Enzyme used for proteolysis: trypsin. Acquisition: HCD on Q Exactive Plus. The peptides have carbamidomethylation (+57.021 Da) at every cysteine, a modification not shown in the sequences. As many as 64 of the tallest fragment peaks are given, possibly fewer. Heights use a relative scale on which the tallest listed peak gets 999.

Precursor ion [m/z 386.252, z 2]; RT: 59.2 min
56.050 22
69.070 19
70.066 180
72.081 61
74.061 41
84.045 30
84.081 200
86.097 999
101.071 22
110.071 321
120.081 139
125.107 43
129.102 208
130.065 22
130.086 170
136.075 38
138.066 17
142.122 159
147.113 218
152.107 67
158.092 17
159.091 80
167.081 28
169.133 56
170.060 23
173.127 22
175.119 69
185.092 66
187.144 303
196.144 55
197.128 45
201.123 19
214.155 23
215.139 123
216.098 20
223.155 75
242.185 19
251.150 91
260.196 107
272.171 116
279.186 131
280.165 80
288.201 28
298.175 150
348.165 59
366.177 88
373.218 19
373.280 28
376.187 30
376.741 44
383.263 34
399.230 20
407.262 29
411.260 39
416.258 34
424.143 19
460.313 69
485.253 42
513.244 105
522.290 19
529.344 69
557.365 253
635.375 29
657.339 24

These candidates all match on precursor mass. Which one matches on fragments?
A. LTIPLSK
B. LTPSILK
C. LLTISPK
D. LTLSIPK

Candidate B: LTPSILK.

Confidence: probable
Marked peaks: 86.097: L/I immonium, 187.144: a2, 557.365: y5, 147.113: y1, 129.102: y1-H2O, 84.081: K-NH3 immonium, 70.066: P immonium, 130.086: y1-NH3, 298.175: int. PSI, 279.186: y5^2+, 215.139: b2, 260.196: y2, 280.165: int. PSI-H2O, 460.313: y4, 185.092: int. PS, 197.128: b2-H2O, 74.061: T immonium, 411.260: int. PSIL, 167.081: int. PS-H2O, 373.280: y3, 173.127: int. SI-CO, 242.185: y2-H2O, 201.123: int. SI